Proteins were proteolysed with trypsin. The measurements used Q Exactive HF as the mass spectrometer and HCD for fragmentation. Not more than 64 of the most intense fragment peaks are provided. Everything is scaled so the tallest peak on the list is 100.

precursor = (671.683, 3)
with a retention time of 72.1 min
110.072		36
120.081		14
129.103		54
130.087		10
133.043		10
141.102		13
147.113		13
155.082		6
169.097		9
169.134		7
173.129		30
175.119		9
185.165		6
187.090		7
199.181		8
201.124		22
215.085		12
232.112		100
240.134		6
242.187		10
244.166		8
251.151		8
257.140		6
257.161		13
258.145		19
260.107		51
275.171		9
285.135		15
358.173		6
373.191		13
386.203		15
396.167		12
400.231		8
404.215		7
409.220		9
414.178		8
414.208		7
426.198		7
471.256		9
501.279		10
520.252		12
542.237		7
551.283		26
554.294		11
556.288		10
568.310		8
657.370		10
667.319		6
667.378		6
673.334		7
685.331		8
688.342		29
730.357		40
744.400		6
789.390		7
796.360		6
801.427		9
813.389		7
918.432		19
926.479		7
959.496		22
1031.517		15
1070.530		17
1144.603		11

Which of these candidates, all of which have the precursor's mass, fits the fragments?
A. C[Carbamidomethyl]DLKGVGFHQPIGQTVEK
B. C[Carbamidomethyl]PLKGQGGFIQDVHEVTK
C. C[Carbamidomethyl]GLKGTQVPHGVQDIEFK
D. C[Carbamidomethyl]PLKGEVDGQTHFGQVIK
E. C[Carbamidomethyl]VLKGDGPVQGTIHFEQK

E (C[Carbamidomethyl]VLKGDGPVQGTIHFEQK).

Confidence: 0.99
Fragment annotation: H immonium at 110.072, F immonium at 120.081, y1-H2O at 129.103, y1-NH3 at 130.087, a1 at 133.043, y1 at 147.113, int GP at 155.082, a2 at 232.112, int LK at 242.187, int IH at 251.151, int HF-CO at 257.140, y2-H2O at 257.161, y2-NH3 at 258.145, b2 at 260.107, y2 at 275.171, int HF at 285.135, int KGDG at 358.173, b3 at 373.191, y3-H2O at 386.203, int HFE-H2O at 396.167, y3 at 404.215, int GTIH at 409.220, int HFE at 414.178, b8 2+ at 414.208, int HFEQ at 542.237, y4 at 551.283, b11 2+ at 556.288, b6 at 673.334, y5 at 688.342, b7 at 730.357, y6 at 801.427, b9 at 926.479, y8 at 959.496, y9-NH3 at 1070.530